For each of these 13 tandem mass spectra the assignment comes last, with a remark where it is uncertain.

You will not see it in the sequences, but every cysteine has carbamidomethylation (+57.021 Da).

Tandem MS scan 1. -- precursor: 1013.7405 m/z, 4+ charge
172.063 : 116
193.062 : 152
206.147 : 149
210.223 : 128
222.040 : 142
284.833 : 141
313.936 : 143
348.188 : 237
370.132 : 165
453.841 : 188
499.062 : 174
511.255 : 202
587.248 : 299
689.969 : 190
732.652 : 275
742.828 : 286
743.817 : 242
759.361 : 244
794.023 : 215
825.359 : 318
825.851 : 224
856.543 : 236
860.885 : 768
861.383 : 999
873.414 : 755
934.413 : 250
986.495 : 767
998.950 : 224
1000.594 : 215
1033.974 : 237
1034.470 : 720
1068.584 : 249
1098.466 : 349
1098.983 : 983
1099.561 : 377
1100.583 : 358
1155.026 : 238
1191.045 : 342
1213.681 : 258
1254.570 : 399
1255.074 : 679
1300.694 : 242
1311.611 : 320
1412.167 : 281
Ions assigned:
348.19,y3
511.26,y4
587.25,b10++
732.65,b19+++
742.83,b13-H2O++
759.36,y6
794.02,b21+++
825.36,b14++
860.89,b15++
861.38,b15++ isotope
873.41,y7
934.41,b16++
986.50,y8
1033.97,b18++
1034.47,b18++ isotope
1098.47,b19++
1099.56,y9
1155.03,b20++
1254.57,b22++
1255.07,b22++ isotope
Proposed peptide: PEEVHHGEEEVETFAFQAEIAQLMSLIINTFYSNK picked at isotope +1, possible; PEEVHHGEEEVETFAFQ[+0.9840]AEIAQLMSLIINTFYSNK, unlikely; PEEVHHGEEEVETFAFQAEIAQ[+0.9840]LMSLIINTFYSNK, unlikely
Source protein: Heat shock protein HSP 90-beta (HSP90AB1, P08238)
Residues: 2-36
Organism: Homo sapiens
Neutral mass: 4050.933 Da (M+1 peak)

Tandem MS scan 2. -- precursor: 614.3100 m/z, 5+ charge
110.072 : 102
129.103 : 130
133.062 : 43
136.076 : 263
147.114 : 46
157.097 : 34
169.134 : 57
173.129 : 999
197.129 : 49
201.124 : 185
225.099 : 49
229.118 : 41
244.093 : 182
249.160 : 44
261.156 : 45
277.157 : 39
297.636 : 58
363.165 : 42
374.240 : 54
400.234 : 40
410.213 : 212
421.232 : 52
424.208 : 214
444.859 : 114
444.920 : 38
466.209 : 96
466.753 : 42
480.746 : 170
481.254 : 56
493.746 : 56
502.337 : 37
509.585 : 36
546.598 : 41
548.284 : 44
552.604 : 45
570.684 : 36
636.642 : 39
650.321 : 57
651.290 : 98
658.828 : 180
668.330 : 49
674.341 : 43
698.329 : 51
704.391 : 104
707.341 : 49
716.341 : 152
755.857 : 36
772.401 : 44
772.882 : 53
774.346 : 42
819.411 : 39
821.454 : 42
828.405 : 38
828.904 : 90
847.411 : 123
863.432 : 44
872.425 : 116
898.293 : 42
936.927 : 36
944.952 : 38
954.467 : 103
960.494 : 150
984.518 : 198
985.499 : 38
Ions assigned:
110.07,imm H
129.10,y1-H2O
136.08,imm Y
147.11,y1
169.13,int. PV-CO
173.13,a2
197.13,int. PV
201.12,b2
225.10,int. SH
229.12,int. LD
249.16,int. IY-CO
261.16,y2
277.16,int. IY
363.17,int. YAQ
374.24,y3
421.23,y7++
502.34,y4
650.32,y12-NH3++
658.83,y12++
704.39,y6
707.34,y13-H2O++
716.34,y13++
772.88,y14++
828.41,y15-NH3++
828.90,y15-NH3++ isotope
863.43,y16-H2O++
872.43,y16++
944.95,y17-H2O++
960.49,y8-H2O
Proposed peptide: SLPSGSHQGPVIYAQLDHSGGHHSDKINK picked at isotope +1, probable
Elemental formula: C132H204N42O43
Theoretical neutral mass: 3065.5067 Da
Backbone bonds with an ion: 11 of 28
Source protein: Myelin protein zero-like protein 1 (MPZL1, O95297)
Residues: 229-257
Organism: Homo sapiens
Neutral mass: 3066.514 Da (M+1 peak)

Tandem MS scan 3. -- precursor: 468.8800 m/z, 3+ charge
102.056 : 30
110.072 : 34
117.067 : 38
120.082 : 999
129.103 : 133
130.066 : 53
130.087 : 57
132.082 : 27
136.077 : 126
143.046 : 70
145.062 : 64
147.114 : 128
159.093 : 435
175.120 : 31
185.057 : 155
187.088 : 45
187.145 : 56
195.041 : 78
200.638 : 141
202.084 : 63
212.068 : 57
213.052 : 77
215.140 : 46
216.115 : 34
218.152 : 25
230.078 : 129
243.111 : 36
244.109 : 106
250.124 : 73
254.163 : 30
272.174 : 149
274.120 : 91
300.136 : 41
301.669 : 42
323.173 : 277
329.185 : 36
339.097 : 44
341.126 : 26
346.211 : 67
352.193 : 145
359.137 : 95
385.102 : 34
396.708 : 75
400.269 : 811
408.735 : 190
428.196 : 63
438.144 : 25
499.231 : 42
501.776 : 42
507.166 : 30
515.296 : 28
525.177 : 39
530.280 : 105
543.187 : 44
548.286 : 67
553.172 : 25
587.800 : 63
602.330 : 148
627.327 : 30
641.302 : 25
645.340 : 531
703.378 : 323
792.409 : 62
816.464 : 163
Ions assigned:
129.10,y1-H2O
130.09,y1-NH3
147.11,y1
159.09,imm W
187.15,int. LT-CO
200.64,y3++
202.08,a2
212.07,b2-H2O
213.05,b2-NH3
215.14,int. LT
216.12,int. GW-CO
230.08,b2
244.11,int. GW
254.16,int. PR
301.67,y5++
352.19,y6++
359.14,int. DGW
385.10,b4-NH3
400.27,y3
408.74,y7++
501.78,y8++
515.30,y4
587.80,y10++
602.33,y5
703.38,y6
816.46,y7
Proposed peptide: DNDGWLTSDPRK picked at isotope +1, probable; DN[+0.9840]DGWLTSDPRK, unlikely
A deamidated peptide is hard to tell from a heavier isotope of the unmodified one.
Elemental formula: C59H90N18O22
Theoretical neutral mass: 1402.6477 Da
Backbone bonds with an ion: 8 of 11
Source protein: Fibrinogen beta chain (FGB, P02675)
Residues: 411-422
Organism: Homo sapiens
Neutral mass: 1403.618 Da (M+1 peak)

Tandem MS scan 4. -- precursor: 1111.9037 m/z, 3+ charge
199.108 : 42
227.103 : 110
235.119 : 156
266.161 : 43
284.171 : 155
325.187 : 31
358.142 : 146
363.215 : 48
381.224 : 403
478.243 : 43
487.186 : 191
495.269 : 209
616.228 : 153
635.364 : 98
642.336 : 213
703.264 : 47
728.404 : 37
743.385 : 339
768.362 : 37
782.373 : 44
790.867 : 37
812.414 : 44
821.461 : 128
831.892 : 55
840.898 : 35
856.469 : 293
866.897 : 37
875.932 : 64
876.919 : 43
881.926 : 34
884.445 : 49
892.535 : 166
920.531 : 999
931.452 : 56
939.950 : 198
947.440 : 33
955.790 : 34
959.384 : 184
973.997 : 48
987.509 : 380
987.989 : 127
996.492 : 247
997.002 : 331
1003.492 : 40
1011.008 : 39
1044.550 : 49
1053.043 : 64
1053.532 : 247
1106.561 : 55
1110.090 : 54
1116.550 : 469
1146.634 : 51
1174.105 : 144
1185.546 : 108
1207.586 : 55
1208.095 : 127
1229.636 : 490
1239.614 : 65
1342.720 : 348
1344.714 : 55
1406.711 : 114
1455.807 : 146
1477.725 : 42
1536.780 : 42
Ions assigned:
199.11,int. PE-CO
227.10,int. PE
235.12,int. PH
266.16,y2-H2O
284.17,y2
325.19,int. PVQ
358.14,int. PEM
363.22,y3-H2O
381.22,y3
478.24,y4-NH3
487.19,int. PEME
495.27,y4
616.23,int. PEMEE
635.36,b6
642.34,y5
703.26,int. PEMEES
728.40,y12++
743.39,y6
821.46,b8
831.89,b16-NH3++
856.47,y7
875.93,b17++
892.54,a9
920.53,b9
931.45,b18-NH3++
939.95,b18++
987.51,y8
987.99,b19-NH3++
996.49,b19++
997.00,b19++ isotope
1053.04,b20++
1116.55,y9
1146.63,b11
1174.11,b22++
1207.59,y21++
1208.10,y21++ isotope
1229.64,y10
1239.61,b23++
1342.72,y11
1406.71,b13
1455.81,y12
Proposed peptide: GPRPVQSVVPEMEESGAQLLLEMLTFNPHK, confident
Elemental formula: C147H237N39O45S2
Theoretical neutral mass: 3332.6897 Da
Backbone bonds with an ion: 17 of 29
Source protein: Cyclin-dependent kinase 4 (CDK4, P11802)
Residues: 253-282
Organism: Homo sapiens
Neutral mass: 3332.689 Da

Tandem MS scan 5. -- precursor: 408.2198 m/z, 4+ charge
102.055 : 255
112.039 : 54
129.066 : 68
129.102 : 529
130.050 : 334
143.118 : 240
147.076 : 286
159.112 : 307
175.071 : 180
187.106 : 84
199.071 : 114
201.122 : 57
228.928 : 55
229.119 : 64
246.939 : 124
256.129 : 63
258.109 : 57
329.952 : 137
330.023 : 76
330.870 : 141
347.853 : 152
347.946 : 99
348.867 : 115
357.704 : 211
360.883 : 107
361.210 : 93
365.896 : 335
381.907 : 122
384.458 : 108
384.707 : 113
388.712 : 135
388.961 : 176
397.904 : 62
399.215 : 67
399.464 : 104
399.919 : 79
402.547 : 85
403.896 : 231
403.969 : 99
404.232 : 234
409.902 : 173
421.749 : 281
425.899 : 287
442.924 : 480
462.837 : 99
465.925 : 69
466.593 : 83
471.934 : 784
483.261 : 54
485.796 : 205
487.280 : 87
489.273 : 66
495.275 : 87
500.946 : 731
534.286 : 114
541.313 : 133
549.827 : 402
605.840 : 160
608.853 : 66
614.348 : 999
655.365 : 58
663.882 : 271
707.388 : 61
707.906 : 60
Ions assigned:
102.06,a1
130.05,b1
147.08,int. SS-CO
159.11,int. SV-CO
175.07,int. SS
187.11,int. SV
199.07,b2-H2O
201.12,int. VE-CO
229.12,int. VE
256.13,int. GPT
258.11,int. EQ
357.70,y6++
403.97,parent-NH3++++
409.90,y10+++
421.75,y7++
442.92,y11+++
471.93,y12+++
485.80,y8++
500.95,y13+++
541.31,y9-NH3++
549.83,y9++
605.84,y10-NH3++
614.35,y10++
655.37,y11-NH3++
663.88,y11++
Proposed peptide: [+42.0106]-SSSVEQKKGPTRQR, confident
Elemental formula: C66H116N24O24
Theoretical neutral mass: 1628.8594 Da
Backbone bonds with an ion: 8 of 13
Source protein: PHD finger protein 6 (PHF6, Q8IWS0)
Residues: 2-15
Organism: Homo sapiens
Neutral mass: 1628.850 Da

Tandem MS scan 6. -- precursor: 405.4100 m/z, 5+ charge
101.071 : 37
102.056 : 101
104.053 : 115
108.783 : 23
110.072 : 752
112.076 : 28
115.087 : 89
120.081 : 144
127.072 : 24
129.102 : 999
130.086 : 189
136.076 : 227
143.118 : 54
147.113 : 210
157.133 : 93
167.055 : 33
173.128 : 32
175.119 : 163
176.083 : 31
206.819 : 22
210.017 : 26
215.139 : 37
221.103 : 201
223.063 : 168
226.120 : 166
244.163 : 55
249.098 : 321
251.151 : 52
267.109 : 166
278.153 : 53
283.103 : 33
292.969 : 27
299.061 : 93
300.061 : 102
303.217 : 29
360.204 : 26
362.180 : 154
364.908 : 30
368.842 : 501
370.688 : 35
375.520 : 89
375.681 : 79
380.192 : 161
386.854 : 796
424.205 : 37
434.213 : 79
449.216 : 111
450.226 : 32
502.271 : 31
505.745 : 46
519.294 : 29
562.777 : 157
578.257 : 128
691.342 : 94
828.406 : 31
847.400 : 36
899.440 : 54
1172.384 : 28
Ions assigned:
101.07,imm Q
102.06,imm E
104.05,imm M
110.07,imm H
129.10,y1-H2O
130.09,y1-NH3
136.08,imm Y
147.11,y1
215.14,a2
278.15,y2
362.18,b3-H2O
375.52,y10+++
380.19,b3
434.21,int. PQAH
449.22,y4
450.23,y8++
505.75,y9-NH3++
519.29,int. LYKN
562.78,y10++
578.26,y5
691.34,y6
828.41,y7
899.44,y8
Proposed peptide: IEHLYKNPQAHIEGNMK picked at isotope +1, probable
Elemental formula: C89H140N26O26S
Theoretical neutral mass: 2021.0153 Da
Backbone bonds with an ion: 9 of 16
Source protein: GDP-mannose 4,6 dehydratase (GMDS, O60547)
Residues: 65-81
Organism: Homo sapiens
Neutral mass: 2022.014 Da (M+1 peak)

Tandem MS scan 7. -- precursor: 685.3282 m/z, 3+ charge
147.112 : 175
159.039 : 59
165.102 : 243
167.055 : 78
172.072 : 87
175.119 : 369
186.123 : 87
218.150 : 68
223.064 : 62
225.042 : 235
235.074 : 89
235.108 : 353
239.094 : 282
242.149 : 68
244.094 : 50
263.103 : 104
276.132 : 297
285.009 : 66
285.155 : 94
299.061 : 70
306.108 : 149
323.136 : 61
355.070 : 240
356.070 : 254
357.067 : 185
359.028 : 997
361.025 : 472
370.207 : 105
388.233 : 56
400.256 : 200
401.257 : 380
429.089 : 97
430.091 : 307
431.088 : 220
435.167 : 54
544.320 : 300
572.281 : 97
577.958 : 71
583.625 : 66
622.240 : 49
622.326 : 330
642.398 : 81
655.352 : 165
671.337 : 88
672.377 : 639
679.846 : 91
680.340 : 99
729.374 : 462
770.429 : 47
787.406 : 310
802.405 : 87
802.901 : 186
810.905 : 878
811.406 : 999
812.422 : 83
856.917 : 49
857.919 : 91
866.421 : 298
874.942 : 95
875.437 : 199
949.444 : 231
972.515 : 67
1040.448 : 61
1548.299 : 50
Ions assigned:
159.04,b1
175.12,y1
285.16,int. QGV
306.11,b2
370.21,int. GVNV
388.23,y3
544.32,y5
583.63,y15+++
622.33,y11++
655.35,y6-NH3
671.34,y12-NH3++
672.38,y6
679.85,y12++
729.37,y13++
787.41,y7
802.41,y14-NH3++
810.91,y14++
811.41,y14++ isotope
866.42,y15-NH3++
874.94,y15++
875.44,y15++ isotope
972.52,y9
Proposed peptide: [+43.0058]-DFQYVDRDGKDQGVNVR, confident
Elemental formula: C86H132N28O31
Theoretical neutral mass: 2052.9613 Da
Backbone bonds with an ion: 12 of 16
Source protein: Epsin-1 (EPN1, Q9Y6I3)
Residues: 108-124
Organism: Homo sapiens
Neutral mass: 2052.963 Da

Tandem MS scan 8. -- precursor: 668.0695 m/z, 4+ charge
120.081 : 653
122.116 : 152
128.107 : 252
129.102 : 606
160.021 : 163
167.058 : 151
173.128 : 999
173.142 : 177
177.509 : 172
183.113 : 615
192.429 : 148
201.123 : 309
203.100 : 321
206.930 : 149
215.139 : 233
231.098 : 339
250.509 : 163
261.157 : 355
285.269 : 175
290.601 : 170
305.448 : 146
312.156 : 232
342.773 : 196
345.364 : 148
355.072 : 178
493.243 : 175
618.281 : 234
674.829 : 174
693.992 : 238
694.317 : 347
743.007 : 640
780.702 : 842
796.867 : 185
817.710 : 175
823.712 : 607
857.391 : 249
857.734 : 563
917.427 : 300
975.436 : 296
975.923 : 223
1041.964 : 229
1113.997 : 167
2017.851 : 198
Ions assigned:
120.08,imm F
129.10,y1-H2O
173.13,a2
183.11,b2-H2O
201.12,b2
203.10,int. TE-CO
231.10,int. TE
261.16,y2
312.16,b3-H2O
493.24,y12+++
618.28,y10++
674.83,y11++
693.99,y17+++
743.01,y18+++
780.70,y19+++
823.71,y20+++
857.39,y21+++
917.43,y15++
1114.00,y18++
Proposed peptide: VTELFMDNKNELDQCKSDLQNK, probable
Elemental formula: C111H181N31O41S2
Theoretical neutral mass: 2668.2473 Da
Backbone bonds with an ion: 10 of 21
Source protein: Kinesin-like protein KIF11 (KIF11, P52732)
Residues: 436-457
Organism: Homo sapiens
Neutral mass: 2668.249 Da

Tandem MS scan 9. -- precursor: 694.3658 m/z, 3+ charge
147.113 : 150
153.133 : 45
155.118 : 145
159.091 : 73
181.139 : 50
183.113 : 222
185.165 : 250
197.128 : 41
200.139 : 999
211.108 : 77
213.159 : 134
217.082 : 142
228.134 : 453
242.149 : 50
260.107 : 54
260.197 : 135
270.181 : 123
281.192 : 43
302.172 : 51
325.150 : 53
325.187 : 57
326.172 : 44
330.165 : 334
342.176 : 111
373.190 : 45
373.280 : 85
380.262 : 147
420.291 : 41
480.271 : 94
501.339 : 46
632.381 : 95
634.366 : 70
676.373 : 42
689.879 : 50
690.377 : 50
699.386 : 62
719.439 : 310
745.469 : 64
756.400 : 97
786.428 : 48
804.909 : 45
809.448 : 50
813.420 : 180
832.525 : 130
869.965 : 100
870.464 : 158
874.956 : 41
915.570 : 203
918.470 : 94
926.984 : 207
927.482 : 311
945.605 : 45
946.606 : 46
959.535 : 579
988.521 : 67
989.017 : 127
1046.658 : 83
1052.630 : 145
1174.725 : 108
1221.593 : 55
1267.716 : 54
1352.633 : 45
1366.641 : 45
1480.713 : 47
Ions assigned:
147.11,y1
200.14,a2
211.11,b2-NH3
217.08,int. ES
228.13,b2
242.15,int. QL
260.11,int. MQ
260.20,y2
325.15,b3-NH3
342.18,b3
373.19,int. LMQ
373.28,y3
501.34,y4
632.38,y5
634.37,y11++
689.88,y12-H2O++
690.38,y12-NH3++
745.47,y6
756.40,y13++
804.91,y14-NH3++
813.42,y14++
869.97,y15++
870.46,y15++ isotope
915.57,y8
918.47,y16-NH3++
926.98,y16++
927.48,y16++ isotope
1052.63,y9
1267.72,y11
Proposed peptide: NLNLNDESQHGLLMQLLK picked at isotope +1, probable
Elemental formula: C89H150N26O29S
Theoretical neutral mass: 2079.0783 Da
Backbone bonds with an ion: 13 of 17
Source protein: Exportin-7 (XPO7, Q9UIA9)
Residues: 204-221
Organism: Homo sapiens
Neutral mass: 2080.076 Da (M+1 peak)

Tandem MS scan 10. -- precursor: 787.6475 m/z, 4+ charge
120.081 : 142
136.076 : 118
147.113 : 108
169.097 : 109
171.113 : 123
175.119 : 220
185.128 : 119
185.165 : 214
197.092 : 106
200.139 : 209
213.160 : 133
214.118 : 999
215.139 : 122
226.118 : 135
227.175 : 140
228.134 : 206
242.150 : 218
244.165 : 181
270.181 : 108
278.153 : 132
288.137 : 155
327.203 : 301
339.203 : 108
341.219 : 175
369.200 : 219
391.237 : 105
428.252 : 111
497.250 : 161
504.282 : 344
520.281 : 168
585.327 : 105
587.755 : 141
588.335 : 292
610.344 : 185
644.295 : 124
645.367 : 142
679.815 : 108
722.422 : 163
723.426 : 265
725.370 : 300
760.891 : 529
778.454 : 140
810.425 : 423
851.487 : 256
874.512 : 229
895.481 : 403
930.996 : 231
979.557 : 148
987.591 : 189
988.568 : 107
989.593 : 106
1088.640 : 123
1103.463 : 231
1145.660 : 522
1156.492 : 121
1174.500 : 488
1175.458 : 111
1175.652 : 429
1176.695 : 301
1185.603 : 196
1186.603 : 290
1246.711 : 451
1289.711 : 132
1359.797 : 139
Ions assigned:
175.12,y1
185.17,a2
213.16,b2
228.13,int. VAG
242.15,int. LAG
270.18,int. GLV
341.22,int. AGLV
369.20,y3
497.25,y4
585.33,b6
588.34,y10++
610.34,y5
645.37,y11++
723.43,y6
725.37,y12++
760.89,y13++
810.43,y14++
851.49,y7
895.48,y16++
931.00,y17++
1103.46,b11
1156.49,b12-H2O
1174.50,b12
1175.65,y10
1289.71,y11
Proposed peptide: LVN[+0.9840]SVAGCADDALAGLVACNPNLQLLQGHR, confident
Elemental formula: C132H219N41O44S2
Theoretical neutral mass: 3146.5601 Da
Backbone bonds with an ion: 17 of 29
Source protein: Triokinase/FMN cyclase (TKFC, Q3LXA3)
Residues: 6-35
Organism: Homo sapiens
Neutral mass: 3146.561 Da

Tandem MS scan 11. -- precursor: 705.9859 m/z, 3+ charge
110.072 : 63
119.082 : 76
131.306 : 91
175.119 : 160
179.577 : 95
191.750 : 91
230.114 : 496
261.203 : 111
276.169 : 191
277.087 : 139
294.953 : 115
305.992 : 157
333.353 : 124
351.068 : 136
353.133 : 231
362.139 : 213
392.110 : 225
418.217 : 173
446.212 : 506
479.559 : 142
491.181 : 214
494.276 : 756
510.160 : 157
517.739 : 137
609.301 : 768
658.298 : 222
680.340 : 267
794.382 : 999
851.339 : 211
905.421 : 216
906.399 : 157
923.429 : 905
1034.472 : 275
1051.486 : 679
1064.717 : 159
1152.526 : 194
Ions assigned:
175.12,y1
230.11,int. TQ
276.17,y2
277.09,int. M[+15.9949]E
362.14,b3
491.18,b4
494.28,y4
517.74,y9-NH3++
609.30,y5
680.34,y6
794.38,y7
851.34,b7
905.42,y8-H2O
906.40,y8-NH3
923.43,y8
1034.47,y9-NH3
1051.49,y9
1152.53,y10
Proposed peptide: VDM[+15.9949]EMTQLTQENADFATR, confident
Elemental formula: C86H138N24O34S2
Theoretical neutral mass: 2114.9249 Da
Backbone bonds with an ion: 12 of 17
Source protein: Solute carrier family 12 member 8 (SLC12A8, A0AV02)
Residues: 679-696
Organism: Homo sapiens
Neutral mass: 2114.936 Da

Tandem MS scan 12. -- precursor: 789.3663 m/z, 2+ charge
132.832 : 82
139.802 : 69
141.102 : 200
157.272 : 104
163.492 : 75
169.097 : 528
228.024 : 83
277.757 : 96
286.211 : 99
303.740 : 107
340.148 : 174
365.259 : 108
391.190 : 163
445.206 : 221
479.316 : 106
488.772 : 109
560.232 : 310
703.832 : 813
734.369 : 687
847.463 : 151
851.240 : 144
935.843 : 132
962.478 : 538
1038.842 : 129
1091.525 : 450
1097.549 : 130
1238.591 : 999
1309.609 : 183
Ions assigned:
141.10,int. PA-CO
169.10,int. PA
340.15,b3
391.19,y3
445.21,int. PAFE
560.23,int. PAFED
703.83,y12++
734.37,y6
847.46,y7
962.48,y8
1091.53,y9
1238.59,y10
1309.61,y11
Proposed peptide: [+42.0106]-EPAFEDITLESER, confident
Elemental formula: C68H104N16O27
Theoretical neutral mass: 1576.7257 Da
Backbone bonds with an ion: 8 of 12
Source protein: Pre-mRNA-processing factor 40 homolog A (PRPF40A, O75400)
Residues: 777-789
Organism: Homo sapiens
Neutral mass: 1576.718 Da

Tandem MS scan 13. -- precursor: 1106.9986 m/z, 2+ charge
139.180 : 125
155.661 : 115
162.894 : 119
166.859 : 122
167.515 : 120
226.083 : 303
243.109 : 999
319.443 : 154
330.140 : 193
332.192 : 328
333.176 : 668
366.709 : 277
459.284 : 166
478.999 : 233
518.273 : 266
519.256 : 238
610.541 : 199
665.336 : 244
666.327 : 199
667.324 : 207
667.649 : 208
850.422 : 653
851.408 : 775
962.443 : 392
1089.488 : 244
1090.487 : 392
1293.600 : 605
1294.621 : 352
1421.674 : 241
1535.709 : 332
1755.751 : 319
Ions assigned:
226.08,b2-NH3
243.11,b2
330.14,b3
333.18,y3
519.26,y4
666.33,y5
851.41,y7
962.44,y8-NH3
1090.49,y9-NH3
1293.60,y10
1421.67,y11
1535.71,y12
Proposed peptide: NQSQGYNQWQQGQFWGQ[+0.9840]K, likely; NQSQGYNQWQQGQ[+0.9840]FWGQK, unlikely
The fragments leave the site open.
Source protein: Heterogeneous nuclear ribonucleoprotein U (HNRNPU, Q00839)
Residues: 797-814
Organism: Homo sapiens
Neutral mass: 2211.983 Da

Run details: The sample was prepared from Homo sapiens. Peptides were generated by digestion with trypsin. Fragmentation was carried out by HCD.